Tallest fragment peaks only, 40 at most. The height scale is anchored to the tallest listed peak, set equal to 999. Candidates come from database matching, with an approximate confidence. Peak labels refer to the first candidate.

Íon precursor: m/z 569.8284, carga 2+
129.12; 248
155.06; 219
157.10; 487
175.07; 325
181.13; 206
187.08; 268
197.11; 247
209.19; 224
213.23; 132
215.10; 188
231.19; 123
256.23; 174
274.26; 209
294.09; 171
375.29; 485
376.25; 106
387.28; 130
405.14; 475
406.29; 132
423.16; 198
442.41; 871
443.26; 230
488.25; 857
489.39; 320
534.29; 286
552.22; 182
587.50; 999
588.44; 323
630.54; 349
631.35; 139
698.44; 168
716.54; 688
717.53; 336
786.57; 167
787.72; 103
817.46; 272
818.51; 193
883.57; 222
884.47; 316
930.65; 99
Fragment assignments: {"175.07": "y1 +R", "274.26": "y2 +V", "375.29": "y3 +T", "488.25": "y4 +L", "587.50": "y5 +V", "716.54": "y6 +E", "817.46": "y7 +T", "930.65": "y8 +L", "209.19": "b2 +[Gln->pyro-Glu]-QP", "423.16": "b4 +LT", "552.22": "b5 +E", "157.10": "y1-H2O", "256.23": "y2-H2O", "698.44": "y6-H2O", "405.14": "b4-H2O", "534.29": "b5-H2O", "181.13": "a2", "294.09": "a3", "376.25": "y3 13C", "489.39": "y4 13C", "588.44": "y5 13C", "717.53": "y6 13C"}
Top candidate: [Gln->pyro-Glu]-QPLTEVLTVR
Chance of being right: 99%
Mods: cyclisation to pyroglutamate on the N-terminus | Theoretical neutral mass: 1137.6394 Da | Mass error: +2.5 ppm | Intensity explained: 64% | Cleavages seen: 8 of 9 | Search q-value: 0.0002 | From protein: L,D-transpeptidase (KEC54_14920, A0A2N9AQX6) | Position in protein: 33-42 | Species: Methylorubrum extorquens | Observed mass: 1137.642 Da

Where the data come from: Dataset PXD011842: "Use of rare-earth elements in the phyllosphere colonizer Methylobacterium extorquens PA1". Taxonomy: Methylorubrum extorquens PA1. Cleaved with trypsin. Fragmentation: HCD; instrument: Orbitrap Fusion. The fragment scans are low resolution (about ±0.5 m/z).